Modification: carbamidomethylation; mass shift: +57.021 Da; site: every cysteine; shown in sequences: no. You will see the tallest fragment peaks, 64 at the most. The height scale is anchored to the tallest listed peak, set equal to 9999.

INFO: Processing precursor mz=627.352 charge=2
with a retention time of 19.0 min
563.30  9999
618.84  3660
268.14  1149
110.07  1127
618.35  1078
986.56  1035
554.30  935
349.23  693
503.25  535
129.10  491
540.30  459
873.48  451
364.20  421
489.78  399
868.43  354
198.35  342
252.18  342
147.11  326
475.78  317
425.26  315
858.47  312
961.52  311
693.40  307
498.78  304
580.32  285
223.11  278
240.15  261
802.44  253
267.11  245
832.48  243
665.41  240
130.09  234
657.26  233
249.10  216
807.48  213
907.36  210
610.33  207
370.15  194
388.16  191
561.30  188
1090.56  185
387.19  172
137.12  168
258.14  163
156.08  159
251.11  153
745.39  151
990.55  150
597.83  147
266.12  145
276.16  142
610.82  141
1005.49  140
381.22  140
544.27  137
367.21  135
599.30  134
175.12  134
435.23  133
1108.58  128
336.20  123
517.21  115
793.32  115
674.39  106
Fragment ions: y1 +K at 147.11, y2 +E at 276.16, y4 +RE at 561.30, y6 +QI at 802.44, y7 +A at 873.48, y8 +L at 986.56, b2 +(pyro)-QR at 268.14, b3 +L at 381.22, b5 +AQ at 580.32, b6 +I at 693.40, b7^2 +R at 425.26, b8^2 +E at 489.78, b9^2 +E at 554.30, y1-H2O at 129.10, y1-NH3 at 130.09, y2-H2O at 258.14, y3-H2O at 387.19, y4-NH3 at 544.27, b2-NH3 at 251.11, b3-NH3 at 364.20, b4-NH3 at 435.23, b7-NH3 at 832.48, b8-NH3 at 961.52, b9-NH3 at 1090.56, a2 at 240.15, a6 at 665.41, precursor-H2O^2 at 618.35, precursor-NH3^2 at 618.84
Proposed sequence: (pyro)-QRLAQIREEK
Match confidence: 0.99
PTMs: cyclisation to pyroglutamate on the N-terminus | Order not shown by the fragments: Q1-R2

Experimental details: organism=Homo sapiens. Recorded for this sample: strain: HEK293; material: cells; extract: total proteome; method: SILAC labelling; fraction: 10. Proteins were proteolysed with trypsin. Frag. method: HCD.